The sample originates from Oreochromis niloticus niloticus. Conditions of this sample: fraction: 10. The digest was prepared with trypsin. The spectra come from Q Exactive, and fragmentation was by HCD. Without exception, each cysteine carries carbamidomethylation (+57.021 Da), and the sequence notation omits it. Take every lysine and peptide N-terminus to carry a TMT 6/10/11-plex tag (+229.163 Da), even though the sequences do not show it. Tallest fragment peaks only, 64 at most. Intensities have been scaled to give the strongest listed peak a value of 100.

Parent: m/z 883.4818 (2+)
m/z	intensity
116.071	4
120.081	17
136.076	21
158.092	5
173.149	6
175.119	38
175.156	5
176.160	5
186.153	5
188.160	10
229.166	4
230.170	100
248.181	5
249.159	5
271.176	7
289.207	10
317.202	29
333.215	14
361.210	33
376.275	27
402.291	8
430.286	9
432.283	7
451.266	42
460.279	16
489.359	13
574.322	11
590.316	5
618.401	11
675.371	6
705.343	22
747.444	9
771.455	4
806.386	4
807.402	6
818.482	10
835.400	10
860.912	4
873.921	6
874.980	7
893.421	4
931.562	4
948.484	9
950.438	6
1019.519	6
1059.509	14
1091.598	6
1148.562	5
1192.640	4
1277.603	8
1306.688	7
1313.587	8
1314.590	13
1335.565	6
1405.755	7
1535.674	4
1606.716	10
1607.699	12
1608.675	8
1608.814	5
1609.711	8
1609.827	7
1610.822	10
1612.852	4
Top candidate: MVNTCLAEELK
Probability correct: 99%
Competing matches: none
PTMs: only the fixed ones
Precursor mass error: -1.7 ppm
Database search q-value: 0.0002
From protein: BolA family member 2B (BOLA2B, A0A669AZ89)
Protein positions: 81-91
Species: Oreochromis niloticus
Observed mass: 1764.949 Da
Identified fragments: tag ion (230.17), a1 (333.22), b1 (361.21), y1 (376.28), a2 (432.28), b2 (460.28), y2 (489.36), b3 (574.32), y3 (618.40), b4 (675.37), y4 (747.44), a5 (807.40), y5 (818.48), b5 (835.40), y6 (931.56), b6 (948.48), b7 (1019.52), y7 (1091.60), b8 (1148.56), y8 (1192.64), b9 (1277.60), y9 (1306.69), y10 (1405.76)